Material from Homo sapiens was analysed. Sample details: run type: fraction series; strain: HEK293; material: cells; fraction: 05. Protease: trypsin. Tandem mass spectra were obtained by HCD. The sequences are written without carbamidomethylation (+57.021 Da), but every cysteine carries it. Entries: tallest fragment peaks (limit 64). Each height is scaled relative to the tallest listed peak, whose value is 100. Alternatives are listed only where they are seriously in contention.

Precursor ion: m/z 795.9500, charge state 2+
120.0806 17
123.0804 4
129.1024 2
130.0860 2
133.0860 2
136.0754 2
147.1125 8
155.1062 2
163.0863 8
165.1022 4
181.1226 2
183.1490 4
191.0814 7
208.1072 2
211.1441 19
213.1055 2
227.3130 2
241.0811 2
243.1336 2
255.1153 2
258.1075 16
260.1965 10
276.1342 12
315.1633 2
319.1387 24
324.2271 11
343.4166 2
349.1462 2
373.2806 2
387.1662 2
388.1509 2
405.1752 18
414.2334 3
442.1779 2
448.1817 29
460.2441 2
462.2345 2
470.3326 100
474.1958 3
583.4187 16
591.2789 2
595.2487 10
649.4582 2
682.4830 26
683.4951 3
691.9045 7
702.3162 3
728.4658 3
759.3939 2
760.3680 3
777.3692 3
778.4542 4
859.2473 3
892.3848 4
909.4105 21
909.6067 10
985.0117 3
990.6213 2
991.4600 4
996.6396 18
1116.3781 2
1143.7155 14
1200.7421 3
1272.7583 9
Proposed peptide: (carb)-FQEFSNIVIPLIK 99%
Calculated mass: 1589.8817 Da
Share of listed intensity explained: 82%
Bonds covered: 11 of 12
Source protein: Proteasome adapter and scaffold protein ECM29 (ECPAS, Q5VYK3)
Organism: Homo sapiens
Peaks accounted for:
m/z 120.0806: imm. F
m/z 129.1024: y1-H2O
m/z 130.0860: y1-NH3
m/z 147.1125: y1
m/z 163.0863: a1
m/z 183.1490: internal IP-CO
m/z 191.0814: b1
m/z 211.1441: internal IP
m/z 258.1075: internal QE
m/z 260.1965: y2
m/z 315.1633: internal SNI
m/z 319.1387: b2
m/z 324.2271: internal IPL
m/z 373.2806: y3
m/z 387.1662: internal QEF-H2O
m/z 405.1752: internal QEF
m/z 414.2334: internal SNIV
m/z 448.1817: b3
m/z 462.2345: internal FSNI
m/z 470.3326: y4
m/z 583.4187: y5
m/z 595.2487: b4
m/z 682.4830: y6
m/z 691.9045: y12-H2O²⁺
m/z 892.3848: b7-NH3
m/z 909.4105: b7
m/z 909.6067: y8
m/z 991.4600: b8-NH3
m/z 996.6396: y9
m/z 1143.7155: y10
m/z 1272.7583: y11